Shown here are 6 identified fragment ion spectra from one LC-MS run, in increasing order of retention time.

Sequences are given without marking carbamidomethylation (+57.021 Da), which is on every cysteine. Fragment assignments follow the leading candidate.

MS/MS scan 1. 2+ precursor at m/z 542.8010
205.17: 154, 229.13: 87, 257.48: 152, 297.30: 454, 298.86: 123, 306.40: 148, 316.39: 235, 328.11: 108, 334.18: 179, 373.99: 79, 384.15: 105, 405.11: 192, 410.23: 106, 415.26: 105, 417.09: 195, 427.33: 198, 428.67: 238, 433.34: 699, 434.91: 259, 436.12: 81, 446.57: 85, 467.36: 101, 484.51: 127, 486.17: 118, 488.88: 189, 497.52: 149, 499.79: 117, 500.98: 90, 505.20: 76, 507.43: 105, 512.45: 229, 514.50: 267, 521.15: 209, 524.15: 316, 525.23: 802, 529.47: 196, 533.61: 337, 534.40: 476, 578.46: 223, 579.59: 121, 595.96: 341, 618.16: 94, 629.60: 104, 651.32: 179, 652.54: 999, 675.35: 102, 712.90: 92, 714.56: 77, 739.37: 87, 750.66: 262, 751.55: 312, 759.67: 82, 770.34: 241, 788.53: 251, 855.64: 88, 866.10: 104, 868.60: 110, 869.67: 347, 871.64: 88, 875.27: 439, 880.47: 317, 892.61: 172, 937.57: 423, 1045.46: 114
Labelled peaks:
- 297.30: y(3)+
- 410.23: y(4)+
- 652.54: y(6)+
- 751.55: y(7)+
- 880.47: y(8)+
- 937.57: y(9)+
- 205.17: b(2)+
- 334.18: b(3)+
- 433.34: b(4)+
- 675.35: b(6)+
- 788.53: b(7)+
- 415.26: b(4)-H2O+
- 533.61: precursor-H2O++
Plausible peptides:
1) FGEVLEISGK(+6.02) (almost certain, 99%)
Protein: Phosducin-like protein 3 (Pdcl3, Q8BVF2)

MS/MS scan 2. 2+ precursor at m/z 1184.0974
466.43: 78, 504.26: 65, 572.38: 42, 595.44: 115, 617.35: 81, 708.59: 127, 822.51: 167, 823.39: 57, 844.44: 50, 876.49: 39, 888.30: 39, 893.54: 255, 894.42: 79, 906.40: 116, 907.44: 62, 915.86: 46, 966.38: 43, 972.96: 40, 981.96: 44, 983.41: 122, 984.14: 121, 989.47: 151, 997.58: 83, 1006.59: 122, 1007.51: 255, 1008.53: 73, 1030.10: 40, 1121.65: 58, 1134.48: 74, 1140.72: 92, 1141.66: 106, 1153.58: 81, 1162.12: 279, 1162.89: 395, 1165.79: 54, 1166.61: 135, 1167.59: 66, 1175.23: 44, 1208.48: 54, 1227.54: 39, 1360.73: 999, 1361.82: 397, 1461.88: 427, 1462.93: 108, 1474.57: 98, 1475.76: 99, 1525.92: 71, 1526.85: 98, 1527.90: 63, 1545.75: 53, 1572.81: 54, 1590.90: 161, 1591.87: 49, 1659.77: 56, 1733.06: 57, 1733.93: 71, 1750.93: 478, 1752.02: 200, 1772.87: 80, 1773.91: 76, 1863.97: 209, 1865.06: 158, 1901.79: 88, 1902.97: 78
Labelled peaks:
- 466.43: y(4)+
- 595.44: y(5)+
- 708.59: y(6)+
- 822.51: y(7)+
- 893.54: y(8)+
- 1006.59: y(9)+
- 1360.73: y(12)+
- 1461.88: y(13)+
- 1590.90: y(14)+
- 1750.93: y(15)+
- 1863.97: y(16)+
- 981.96: y(17)++
- 504.26: b(5)+
- 617.35: b(6)+
- 906.40: b(8)+
- 1007.51: b(9)+
- 1545.75: b(14)+
- 1659.77: b(15)+
- 1772.87: b(16)+
- 876.49: y(8)-NH3+
- 1572.81: y(14)-H2O+
- 1733.93: y(15)-NH3+
- 989.47: b(9)-H2O+
- 1175.23: precursor-H2O++
- 823.39: y(7)+ M+1
- 894.42: y(8)+ M+1
- 907.44: b(8)+ M+1
- 1008.53: b(9)+ M+1
- 1361.82: y(12)+ M+1
- 1462.93: y(13)+ M+1
- 1591.87: y(14)+ M+1
- 1752.02: y(15)+ M+1
- 1773.91: b(16)+ M+1
- 1865.06: y(16)+ M+1
Plausible peptides:
1) YGALVICETPEQIANLEEVGR(+6.02) (almost certain, 99%)
Protein: Elongation factor Ts, mitochondrial (Tsfm, Q9CZR8)

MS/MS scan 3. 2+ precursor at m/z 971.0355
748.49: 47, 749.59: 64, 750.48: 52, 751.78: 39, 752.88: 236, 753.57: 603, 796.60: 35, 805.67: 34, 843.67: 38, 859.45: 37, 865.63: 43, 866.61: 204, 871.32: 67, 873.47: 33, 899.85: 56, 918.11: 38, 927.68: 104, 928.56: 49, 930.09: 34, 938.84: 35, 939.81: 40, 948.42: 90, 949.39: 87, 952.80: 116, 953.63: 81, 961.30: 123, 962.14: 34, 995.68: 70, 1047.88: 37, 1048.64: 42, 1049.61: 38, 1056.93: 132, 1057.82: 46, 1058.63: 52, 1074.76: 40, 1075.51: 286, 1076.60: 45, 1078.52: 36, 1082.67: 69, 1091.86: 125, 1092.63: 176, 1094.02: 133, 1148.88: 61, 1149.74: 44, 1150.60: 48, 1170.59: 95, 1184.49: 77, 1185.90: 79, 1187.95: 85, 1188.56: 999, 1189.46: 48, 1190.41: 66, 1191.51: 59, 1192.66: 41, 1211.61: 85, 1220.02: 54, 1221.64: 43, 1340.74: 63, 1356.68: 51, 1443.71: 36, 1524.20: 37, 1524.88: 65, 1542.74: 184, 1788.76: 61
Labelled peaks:
- 753.57: y(7)+
- 866.61: y(8)+
- 995.68: y(9)+
- 1082.67: y(10)+
- 1211.61: y(11)+
- 1340.74: y(12)+
- 859.45: b(7)+
- 1075.51: b(9)+
- 1188.56: b(10)+
- 1356.68: b(12)+
- 1443.71: b(13)+
- 1542.74: b(14)+
- 1788.76: b(16)+
- 1058.63: b(9)-NH3+
- 1170.59: b(10)-H2O+
- 1524.88: b(14)-H2O+
- 1076.60: b(9)+ M+1
- 1189.46: b(10)+ M+1
Plausible peptides:
1) VLIFQEESEIPASVFVK(+6.02) (almost certain, 99%)
Protein: Caveolae-associated protein 2 (Cavin2, Q63918)

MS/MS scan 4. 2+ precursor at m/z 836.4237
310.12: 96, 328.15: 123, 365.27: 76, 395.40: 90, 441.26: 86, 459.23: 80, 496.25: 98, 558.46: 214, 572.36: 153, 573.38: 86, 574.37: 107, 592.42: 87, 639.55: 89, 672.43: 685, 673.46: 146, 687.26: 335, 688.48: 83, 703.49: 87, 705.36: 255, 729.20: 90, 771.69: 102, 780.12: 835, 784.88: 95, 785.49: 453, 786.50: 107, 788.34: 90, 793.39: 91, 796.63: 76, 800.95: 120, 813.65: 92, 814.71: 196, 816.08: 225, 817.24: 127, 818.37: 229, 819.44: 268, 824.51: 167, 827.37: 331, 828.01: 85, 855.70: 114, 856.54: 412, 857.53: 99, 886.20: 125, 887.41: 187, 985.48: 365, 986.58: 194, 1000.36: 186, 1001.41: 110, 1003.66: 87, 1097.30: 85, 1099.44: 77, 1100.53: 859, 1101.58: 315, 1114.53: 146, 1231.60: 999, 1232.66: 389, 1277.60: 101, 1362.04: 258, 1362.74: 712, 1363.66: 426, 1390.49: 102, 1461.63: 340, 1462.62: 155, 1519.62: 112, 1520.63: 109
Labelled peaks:
- 395.40: y(3)+
- 558.46: y(4)+
- 672.43: y(5)+
- 785.49: y(6)+
- 856.54: y(7)+
- 985.48: y(8)+
- 1100.53: y(9)+
- 1231.60: y(10)+
- 1362.74: y(11)+
- 1461.63: y(12)+
- 780.12: y(13)++
- 310.12: b(3)+
- 441.26: b(4)+
- 572.36: b(5)+
- 687.26: b(6)+
- 887.41: b(8)+
- 1000.36: b(9)+
- 1114.53: b(10)+
- 1277.60: b(11)+
- 1390.49: b(12)+
- 1519.62: b(13)+
- 827.37: precursor-H2O++
- 673.46: y(5)+ M+1
- 786.50: y(6)+ M+1
- 857.53: y(7)+ M+1
- 986.58: y(8)+ M+1
- 1001.41: b(9)+ M+1
- 1101.58: y(9)+ M+1
- 1232.66: y(10)+ M+1
- 1363.66: y(11)+ M+1
- 1462.62: y(12)+ M+1
- 1520.63: b(13)+ M+1
Plausible peptides:
1) LPVMMDEALNYLEK(+6.02) (almost certain, 99%)
Protein: Dolichyl-phosphate beta-glucosyltransferase (Alg5, Q9DB25)

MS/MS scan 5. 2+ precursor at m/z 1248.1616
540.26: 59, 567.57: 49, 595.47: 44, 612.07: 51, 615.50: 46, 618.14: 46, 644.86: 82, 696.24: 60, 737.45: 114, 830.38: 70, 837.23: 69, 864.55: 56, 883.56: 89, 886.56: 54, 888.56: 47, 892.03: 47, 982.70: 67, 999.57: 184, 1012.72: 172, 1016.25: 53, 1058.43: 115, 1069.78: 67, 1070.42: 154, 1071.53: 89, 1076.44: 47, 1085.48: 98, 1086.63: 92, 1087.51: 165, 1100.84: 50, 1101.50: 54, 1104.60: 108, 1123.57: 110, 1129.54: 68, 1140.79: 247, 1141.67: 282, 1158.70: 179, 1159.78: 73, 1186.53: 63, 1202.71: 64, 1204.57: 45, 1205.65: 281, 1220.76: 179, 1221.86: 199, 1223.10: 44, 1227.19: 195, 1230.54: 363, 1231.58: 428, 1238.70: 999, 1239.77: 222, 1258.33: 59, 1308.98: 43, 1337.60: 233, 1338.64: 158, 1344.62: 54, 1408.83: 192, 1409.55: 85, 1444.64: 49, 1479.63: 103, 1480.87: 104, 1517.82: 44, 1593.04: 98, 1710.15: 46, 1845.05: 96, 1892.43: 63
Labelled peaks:
- 567.57: y(5)+
- 737.45: y(7)+
- 1012.72: y(9)+
- 1238.70: y(11)+
- 1408.83: y(13)+
- 1479.63: y(14)+
- 1593.04: y(15)+
- 1087.51: b(9)+
- 1158.70: b(10)+
- 1123.57: y(10)-H2O+
- 1220.76: y(11)-H2O+
- 886.56: b(7)-NH3+
- 999.57: b(8)-NH3+
- 1070.42: b(9)-NH3+
- 1141.67: y(10)+ or b(10)-NH3+
- 1337.60: y(12)+ or b(12)-NH3+
- 1071.53: b(9)-NH3+ M+1
- 1159.78: b(10)+ M+1
- 1239.77: y(11)+ M+1
Plausible peptides:
1) QEIFQEQLAAVPEFQGLGPLFK(+6.02) (highly likely, 90%)
Protein: Coatomer subunit gamma-1 (Copg1, Q9QZE5)

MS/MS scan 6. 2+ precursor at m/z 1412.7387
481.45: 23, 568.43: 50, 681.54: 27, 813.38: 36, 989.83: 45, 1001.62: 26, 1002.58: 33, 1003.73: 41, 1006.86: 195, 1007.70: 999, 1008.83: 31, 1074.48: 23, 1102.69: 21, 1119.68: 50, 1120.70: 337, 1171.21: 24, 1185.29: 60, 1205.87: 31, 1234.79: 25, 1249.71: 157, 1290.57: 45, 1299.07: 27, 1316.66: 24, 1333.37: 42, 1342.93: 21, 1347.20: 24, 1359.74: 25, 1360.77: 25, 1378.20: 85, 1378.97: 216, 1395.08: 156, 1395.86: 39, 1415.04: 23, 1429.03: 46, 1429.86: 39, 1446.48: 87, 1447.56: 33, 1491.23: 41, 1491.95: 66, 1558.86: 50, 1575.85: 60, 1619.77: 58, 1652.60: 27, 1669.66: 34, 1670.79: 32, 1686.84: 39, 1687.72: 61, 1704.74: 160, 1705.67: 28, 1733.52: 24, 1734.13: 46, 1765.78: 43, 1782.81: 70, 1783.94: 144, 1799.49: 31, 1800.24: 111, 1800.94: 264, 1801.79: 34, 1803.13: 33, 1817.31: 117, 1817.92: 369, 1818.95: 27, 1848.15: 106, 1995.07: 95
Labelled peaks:
- 481.45: y(4)+
- 568.43: y(5)+
- 681.54: y(6)+
- 1007.70: y(9)+
- 1120.70: y(10)+
- 1249.71: y(11)+
- 1378.97: y(12)+
- 1491.95: y(13)+
- 1734.13: y(15)+
- 1848.15: y(16)+
- 1995.07: y(17)+
- 1185.29: y(20)++
- 1234.79: y(21)++
- 1446.48: b(12)+
- 1575.85: b(13)+
- 1704.74: b(14)+
- 1817.92: b(15)+
- 1102.69: y(10)-H2O+
- 813.38: b(7)-NH3+
- 1074.48: b(9)-NH3+
- 1316.66: b(11)-NH3+
- 1558.86: b(13)-NH3+
- 1686.84: b(14)-H2O+
- 1687.72: b(14)-NH3+
- 1800.94: b(15)-NH3+
- 1008.83: y(9)+ M+1
- 1447.56: b(12)+ M+1
- 1705.67: b(14)+ M+1
- 1801.79: b(15)-NH3+ M+1
- 1818.95: b(15)+ M+1
Plausible peptides:
1) NLEVLNFFNNQIEELPTQISSLQK(+6.02) (almost certain, 99%)
Protein: Ras suppressor protein 1 (Rsu1, Q01730)

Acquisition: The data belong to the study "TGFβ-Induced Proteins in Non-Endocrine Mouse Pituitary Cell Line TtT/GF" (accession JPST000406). Source species: Mus musculus. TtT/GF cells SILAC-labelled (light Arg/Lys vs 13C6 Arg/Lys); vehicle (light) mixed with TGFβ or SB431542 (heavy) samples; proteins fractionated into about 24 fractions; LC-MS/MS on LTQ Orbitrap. Conditions of this sample: strain: TtT/GF; material: cultured cells; silac mix: vehicle (light) and TGFβ (heavy); fraction: fraction 3. Enzymatic digestion was performed using trypsin. The instrument in this experiment was LTQ Orbitrap. Fragment masses are of low resolution, good to about 0.5 m/z.